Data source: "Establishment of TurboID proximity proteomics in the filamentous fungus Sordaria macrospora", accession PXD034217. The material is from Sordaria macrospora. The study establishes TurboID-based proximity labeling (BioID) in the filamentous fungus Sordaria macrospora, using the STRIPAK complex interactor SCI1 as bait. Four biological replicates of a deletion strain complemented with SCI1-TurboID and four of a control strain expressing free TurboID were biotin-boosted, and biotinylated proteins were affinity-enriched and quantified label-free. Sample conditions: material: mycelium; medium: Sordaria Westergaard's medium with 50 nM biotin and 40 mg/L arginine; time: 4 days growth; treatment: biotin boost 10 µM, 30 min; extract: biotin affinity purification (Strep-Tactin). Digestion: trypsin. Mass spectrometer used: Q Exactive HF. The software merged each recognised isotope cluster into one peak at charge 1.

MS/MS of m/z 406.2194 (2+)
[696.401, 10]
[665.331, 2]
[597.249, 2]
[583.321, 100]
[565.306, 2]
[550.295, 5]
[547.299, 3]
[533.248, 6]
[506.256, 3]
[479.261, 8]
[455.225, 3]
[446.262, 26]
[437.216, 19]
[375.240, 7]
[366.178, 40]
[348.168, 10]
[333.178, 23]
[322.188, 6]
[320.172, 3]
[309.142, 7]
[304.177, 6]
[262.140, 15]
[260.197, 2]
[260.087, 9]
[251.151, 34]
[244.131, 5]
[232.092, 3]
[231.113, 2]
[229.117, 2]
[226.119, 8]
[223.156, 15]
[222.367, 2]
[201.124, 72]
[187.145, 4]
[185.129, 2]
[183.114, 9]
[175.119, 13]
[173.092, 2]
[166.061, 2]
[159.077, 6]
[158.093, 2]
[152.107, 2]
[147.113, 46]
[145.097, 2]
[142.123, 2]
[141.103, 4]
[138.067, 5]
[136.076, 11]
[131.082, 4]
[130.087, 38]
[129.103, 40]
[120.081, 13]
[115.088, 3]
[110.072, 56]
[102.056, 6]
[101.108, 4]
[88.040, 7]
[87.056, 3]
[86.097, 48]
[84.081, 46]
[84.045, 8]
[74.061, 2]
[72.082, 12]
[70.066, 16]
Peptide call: DLHLADK
Confidence: very high
Formula: C35H58N10O12
Precursor error: +0.8 ppm
Matched intensity: 78%
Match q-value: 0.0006
Source protein: nitric oxide dioxygenase (SMACR_05696, A0A8S8ZP45)
Position in protein: 370-376
Order not shown by the fragments: none
Marked peaks:
  84.08 immonium K-NH3
  86.10 immonium L/I
  88.04 a1
  101.11 immonium K
  110.07 immonium H
  129.10 y1-H2O
  130.09 y1-NH3
  147.11 y1
  185.13 LA internal
  201.12 a2
  223.16 LH-CO internal
  229.12 b2
  244.13 y2-H2O
  251.15 LH internal
  262.14 y2
  322.19 HLA internal
  333.18 y3
  348.17 b3-H2O
  366.18 b3
  437.22 HLAD internal
  446.26 y4
  479.26 b4
  550.30 b5
  565.31 y5-H2O
  583.32 y5
  665.33 b6
  696.40 y6